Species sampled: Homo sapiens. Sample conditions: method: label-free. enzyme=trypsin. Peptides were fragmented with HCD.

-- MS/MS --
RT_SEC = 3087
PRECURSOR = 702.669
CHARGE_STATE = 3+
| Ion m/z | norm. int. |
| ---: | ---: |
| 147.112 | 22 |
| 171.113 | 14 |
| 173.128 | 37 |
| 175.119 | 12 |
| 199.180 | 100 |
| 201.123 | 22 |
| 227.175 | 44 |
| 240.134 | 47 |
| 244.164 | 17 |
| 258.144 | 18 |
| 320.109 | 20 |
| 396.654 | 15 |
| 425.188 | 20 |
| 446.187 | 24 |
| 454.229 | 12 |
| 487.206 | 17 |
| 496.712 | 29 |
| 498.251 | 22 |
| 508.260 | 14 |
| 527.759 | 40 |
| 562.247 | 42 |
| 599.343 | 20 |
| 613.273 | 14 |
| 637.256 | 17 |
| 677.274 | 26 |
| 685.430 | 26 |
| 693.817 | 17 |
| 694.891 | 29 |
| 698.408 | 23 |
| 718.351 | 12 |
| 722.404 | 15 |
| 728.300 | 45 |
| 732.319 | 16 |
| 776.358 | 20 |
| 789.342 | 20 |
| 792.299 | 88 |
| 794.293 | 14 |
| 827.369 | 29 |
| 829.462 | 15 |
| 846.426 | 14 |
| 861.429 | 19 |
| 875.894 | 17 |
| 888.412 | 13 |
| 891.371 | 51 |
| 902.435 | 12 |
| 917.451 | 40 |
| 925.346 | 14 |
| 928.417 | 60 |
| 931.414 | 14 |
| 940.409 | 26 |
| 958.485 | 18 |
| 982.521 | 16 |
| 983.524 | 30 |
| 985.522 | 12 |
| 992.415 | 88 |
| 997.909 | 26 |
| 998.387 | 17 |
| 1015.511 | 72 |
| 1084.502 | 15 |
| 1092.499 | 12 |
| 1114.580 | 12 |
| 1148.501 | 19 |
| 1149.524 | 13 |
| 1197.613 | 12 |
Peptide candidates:
1. IIEKDVMEGVTVDDHM(+15.99)MK, about even, 50%
2. IIEKDVMEGVTVDDHMM(+15.99)K, about even, 50%
Protein match: DBIRD complex subunit ZNF326 (ZNF326, Q5BKZ1)
Identified fragments for the leading candidate: 147.112 is y1; 425.188 is y3; 562.247 is y4; 677.274 is y5; 792.299 is y6; 396.654 is y6 2+; 891.371 is y7; 446.187 is y7 2+; 992.415 is y8; 496.712 is y8 2+; 1148.501 is y10; 875.894 is y15 2+; 940.409 is y16 2+; 227.175 is b2; 599.343 is b5; 698.408 is b6; 958.485 is b8; 1015.511 is b9; 508.260 is b9 2+; 1114.580 is b10; 498.251 is y4-CH4SO; 613.273 is y5-CH4SO; 728.300 is y6-CH4SO; 827.369 is y7-CH4SO; 928.417 is y8-CH4SO; 1084.502 is y10-CH4SO; 931.414 is y16-H2O 2+; 1197.613 is b11-H2O; 199.180 is a2; 173.128 is int. VT-CO; 201.123 is int. VT; 240.134 is int. EK-H2O; 258.144 is int. EK